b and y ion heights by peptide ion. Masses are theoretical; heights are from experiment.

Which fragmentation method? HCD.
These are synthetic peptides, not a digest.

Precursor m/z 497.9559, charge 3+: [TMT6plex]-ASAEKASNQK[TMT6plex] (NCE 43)
301.2073 27 b1
376.2757 100 y1
388.2393 66 b2
394.2292 17 b6 2+
459.2765 72 b3
504.3343 53 y2
588.3190 78 b4
618.3773 35 y3
705.4092 28 y4
716.4140 21 b5
776.4464 16 y5

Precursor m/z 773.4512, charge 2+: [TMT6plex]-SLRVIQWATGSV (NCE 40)
118.0863 26 y1
205.1183 65 y2
262.1397 12 y3
317.2022 18 b1
363.1874 8 y4
430.2863 16 b2
463.8029 100 b6 2+
556.8425 75 b7 2+
586.3874 28 b3
592.3611 72 b8 2+
642.8849 29 b9 2+
671.3956 32 b10 2+
685.4558 8 b4
714.9117 8 b11 2+
798.5399 22 b5
926.5984 48 b6
1112.6777 18 b7
1183.7148 11 b8
1341.7841 3 b10

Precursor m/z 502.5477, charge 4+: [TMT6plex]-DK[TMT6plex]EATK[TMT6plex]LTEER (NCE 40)
175.1190 33 y1
304.1616 38 y2
345.1971 10 b1
351.7312 2 b2 2+
416.2525 8 b3 2+
433.2041 1 y3
451.7710 4 b4 2+
454.2850 10 b6 3+
491.9796 6 b7 3+
502.2949 14 b5 2+
502.8005 100 y6 2+
525.6622 10 b8 3+
534.2518 3 y4
553.3243 2 y7 2+
554.9979 7 y10 3+
568.6764 22 b9 3+
588.8429 5 y8 2+
611.6906 16 b10 3+
647.3359 3 y5
653.3642 2 y9 2+

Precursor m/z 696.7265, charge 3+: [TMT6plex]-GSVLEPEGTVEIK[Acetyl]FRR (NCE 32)
175.1190 17 y1
287.1917 2 b1
374.2237 4 b2
381.2427 18 y5 2+
445.7640 3 y6 2+
473.2921 16 b3
495.2982 6 y7 2+
545.8220 5 y8 2+
574.3328 40 y9 2+
586.3762 26 b4
648.3940 4 y4
687.3804 91 y11 2+
715.4188 100 b5
751.9017 6 y12 2+
808.4437 4 y13 2+
890.5207 5 y6
901.4940 4 y15 2+
941.5141 17 b7
957.5303 26 b15 2+
1147.6582 3 y9
1327.6943 4 b11

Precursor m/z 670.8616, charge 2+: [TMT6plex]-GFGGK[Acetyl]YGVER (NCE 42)
175.1190 100 y1
287.1917 29 b1
304.1616 8 y2
359.7079 5 b5 2+
403.2299 3 y3
434.2601 9 b2
460.2514 8 y4
469.7503 1 b7 2+
491.2816 6 b3
548.3030 11 b4
623.3148 5 y5
718.4086 29 b5
793.4203 1 y6
850.4418 3 y7
881.4719 9 b6
907.4632 6 y8
938.4933 14 b7
1037.5618 1 b8
1054.5316 2 y9

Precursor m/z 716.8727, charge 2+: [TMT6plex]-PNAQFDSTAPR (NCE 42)
175.1190 22 y1
272.1717 29 y2
343.2088 11 y3
441.2659 26 b2
444.2565 7 y4
512.3030 22 b3
531.2885 100 y5
640.3616 40 b4
646.3155 6 y6
787.4300 8 b5
793.3839 7 y7
902.4570 29 b6
921.4424 4 y8
989.4890 7 b7
992.4796 6 y9
1090.5366 8 b8
1106.5225 4 y10
1161.5737 2 b9

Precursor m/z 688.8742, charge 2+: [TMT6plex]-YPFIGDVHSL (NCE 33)
110.0706 100 Imm-H
219.1339 4 y2
356.1928 38 y3
393.2336 38 b1
455.2613 14 y4
490.2863 2 b2
579.8109 36 b8 2+
623.3269 22 b9 2+
627.3097 3 y6
637.3547 16 b3
740.3937 1 y7
750.4388 8 b4
807.4603 3 b5
922.4872 77 b6
984.5149 6 y9
1021.5556 51 b7

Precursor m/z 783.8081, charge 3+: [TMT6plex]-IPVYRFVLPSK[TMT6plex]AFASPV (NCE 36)
215.1390 83 y2
302.1711 15 y3
343.2543 100 b1
429.7736 14 b5 2+
503.3078 3 b6 2+
539.3754 8 b3
552.8420 6 b7 2+
566.8318 2 y9 2+
609.3840 8 b8 2+
701.4265 2 b10 2+
702.4388 6 b4
880.0554 2 b11 2+
915.5739 4 b12 2+
955.5587 2 y15 2+
989.1082 9 b13 2+
1004.0851 49 y16 2+
1005.6083 1 b6
1024.6267 8 b14 2+
1035.6036 1 y8
1068.1427 10 b15 2+
1132.6564 10 y9
1217.7607 3 b8
1245.7405 2 y10

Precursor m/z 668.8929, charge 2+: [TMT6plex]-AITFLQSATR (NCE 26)
175.1190 61 y1
276.1666 7 y2
301.2073 86 b1
347.2037 6 y3
414.2914 76 b2
434.2358 13 y4
515.3391 31 b3
562.2944 16 y5
662.4075 39 b4
675.3784 21 y6
775.4915 39 b5
822.4468 31 y7
903.5501 45 b6
923.4945 100 y8
1036.5786 72 y9
1061.6193 25 b8
1162.6670 32 b9